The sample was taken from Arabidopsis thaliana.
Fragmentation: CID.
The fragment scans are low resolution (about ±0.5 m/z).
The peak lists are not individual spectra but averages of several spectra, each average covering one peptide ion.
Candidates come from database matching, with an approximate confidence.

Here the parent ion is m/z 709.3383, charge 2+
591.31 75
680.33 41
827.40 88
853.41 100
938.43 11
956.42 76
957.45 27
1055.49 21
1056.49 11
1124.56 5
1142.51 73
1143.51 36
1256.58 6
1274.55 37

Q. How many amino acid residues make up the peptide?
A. The peptide is 9 residues long.

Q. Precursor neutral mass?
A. Multiplying (m/z − 1.00728) by 2 gives a neutral mass of 1416.662 Da.

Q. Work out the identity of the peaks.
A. 680.33 y4 | 827.40 y5 | 956.42 y6 | 1055.49 y7 | 1142.51 y8 | 591.31 b4 | 853.41 b6 | 938.43 y6-H2O | 1124.56 y8-H2O | 957.45 y6 13C | 1056.49 y7 13C | 1143.51 y8 13C

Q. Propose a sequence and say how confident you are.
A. {"[iTRAQ4plex]-MSVEFDNC[Carbamidomethyl]K[iTRAQ4plex]": "confident, 99%"}